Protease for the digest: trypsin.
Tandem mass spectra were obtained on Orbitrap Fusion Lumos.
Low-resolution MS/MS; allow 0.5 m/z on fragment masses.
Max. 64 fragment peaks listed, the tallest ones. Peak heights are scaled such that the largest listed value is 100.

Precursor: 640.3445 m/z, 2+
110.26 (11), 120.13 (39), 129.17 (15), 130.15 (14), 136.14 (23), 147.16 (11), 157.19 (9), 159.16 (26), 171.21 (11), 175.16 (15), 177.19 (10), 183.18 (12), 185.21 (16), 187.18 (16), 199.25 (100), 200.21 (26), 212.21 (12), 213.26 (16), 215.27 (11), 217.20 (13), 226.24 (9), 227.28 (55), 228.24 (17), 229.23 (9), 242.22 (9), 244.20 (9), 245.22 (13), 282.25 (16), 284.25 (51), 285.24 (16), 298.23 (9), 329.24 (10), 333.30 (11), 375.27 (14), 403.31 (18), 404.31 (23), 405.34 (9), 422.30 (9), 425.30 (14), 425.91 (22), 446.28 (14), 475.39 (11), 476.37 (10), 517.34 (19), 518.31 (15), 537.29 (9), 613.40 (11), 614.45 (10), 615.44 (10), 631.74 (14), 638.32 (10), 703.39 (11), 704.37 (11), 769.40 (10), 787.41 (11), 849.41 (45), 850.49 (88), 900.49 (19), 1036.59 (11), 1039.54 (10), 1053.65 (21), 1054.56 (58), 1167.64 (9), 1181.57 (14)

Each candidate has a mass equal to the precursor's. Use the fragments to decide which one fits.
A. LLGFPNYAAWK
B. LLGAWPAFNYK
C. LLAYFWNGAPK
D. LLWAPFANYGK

A
How many b and y ions does each candidate match? 10 for A, 5 for B, 6 for C and 3 for D.

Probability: 0.99
Interpreted peaks:
- imm F, 120.13
- y1-H2O, 129.17
- imm Y, 136.14
- y1, 147.16
- imm W, 159.16
- a2, 199.25
- b2, 227.28
- b3, 284.25
- y2, 333.30
- a4, 403.31
- y3, 404.31
- y7 2+, 425.30
- y4, 475.39
- y5, 638.32
- b7-H2O, 787.41
- y7, 849.41
- y9-NH3, 1036.59
- y9, 1053.65